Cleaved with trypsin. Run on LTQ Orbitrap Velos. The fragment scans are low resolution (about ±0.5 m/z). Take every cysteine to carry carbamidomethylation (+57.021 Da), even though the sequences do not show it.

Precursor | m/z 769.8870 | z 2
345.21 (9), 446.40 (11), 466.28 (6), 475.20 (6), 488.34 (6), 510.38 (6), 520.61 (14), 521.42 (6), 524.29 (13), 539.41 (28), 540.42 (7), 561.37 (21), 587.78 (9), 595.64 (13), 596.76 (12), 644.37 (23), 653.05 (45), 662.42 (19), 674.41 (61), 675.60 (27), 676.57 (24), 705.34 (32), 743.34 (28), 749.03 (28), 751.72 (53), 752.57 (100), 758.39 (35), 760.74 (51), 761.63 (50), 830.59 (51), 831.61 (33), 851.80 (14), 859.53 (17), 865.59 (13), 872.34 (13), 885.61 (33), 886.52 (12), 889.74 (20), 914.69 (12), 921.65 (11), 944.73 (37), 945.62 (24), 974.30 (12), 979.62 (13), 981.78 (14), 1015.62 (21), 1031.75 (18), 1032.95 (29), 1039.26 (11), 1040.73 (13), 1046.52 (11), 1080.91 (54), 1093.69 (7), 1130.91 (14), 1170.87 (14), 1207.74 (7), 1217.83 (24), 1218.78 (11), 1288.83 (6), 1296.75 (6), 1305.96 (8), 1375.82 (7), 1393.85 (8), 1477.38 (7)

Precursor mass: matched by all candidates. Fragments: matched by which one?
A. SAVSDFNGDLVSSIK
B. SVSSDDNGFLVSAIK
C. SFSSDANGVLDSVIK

Candidate C: SFSSDANGVLDSVIK. Compare the matched b and y ions: 4 for A, 3 for B and 13 for C.

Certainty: 99%
Marked peaks: 446.40 = y4, 561.37 = y5, 674.41 = y6, 830.59 = y8, 944.73 = y9, 1015.62 = y10, 1217.83 = y12, 653.05 = y13^2+, 524.29 = b5, 1093.69 = b11, 1375.82 = b14-17, 760.74 = precursor-18^2+, 675.60 = y6 isotope, 831.61 = y8 isotope, 945.62 = y9 isotope, 1218.78 = y12 isotope